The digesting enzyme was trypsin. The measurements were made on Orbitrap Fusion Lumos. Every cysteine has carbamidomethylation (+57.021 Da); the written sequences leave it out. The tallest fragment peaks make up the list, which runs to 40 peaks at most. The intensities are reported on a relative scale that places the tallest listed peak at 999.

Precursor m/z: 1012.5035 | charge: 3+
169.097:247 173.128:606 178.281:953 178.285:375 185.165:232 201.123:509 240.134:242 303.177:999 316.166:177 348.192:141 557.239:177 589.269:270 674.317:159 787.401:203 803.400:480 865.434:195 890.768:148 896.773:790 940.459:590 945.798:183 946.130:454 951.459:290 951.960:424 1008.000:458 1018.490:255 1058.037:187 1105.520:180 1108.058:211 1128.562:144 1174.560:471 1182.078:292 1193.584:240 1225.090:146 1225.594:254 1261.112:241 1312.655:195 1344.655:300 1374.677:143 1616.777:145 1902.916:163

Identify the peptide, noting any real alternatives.
SIFPAASM[Oxidation]TVLGDINQSIYAHTINGDQR
Confidence: secure, 98%

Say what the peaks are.
169.097 is PA internal; 173.128 is a2; 201.123 is b2; 240.134 is PAA internal; 303.177 is y2; 316.166 is FPA internal; 348.192 is b3; 589.269 is y5; 803.400 is y7; 865.434 is y15++; 896.773 is y25+++; 940.459 is y8; 945.798 is y26+++; 946.130 is y26+++ iso1; 951.459 is y17++; 951.960 is y17++ iso1; 1008.000 is y18++; 1108.058 is y20++; 1174.560 is y10; 1225.090 is y22++; 1225.594 is y22++ iso1; 1312.655 is y25-CH4SO++; 1344.655 is y25++; 1374.677 is y12; 1616.777 is y14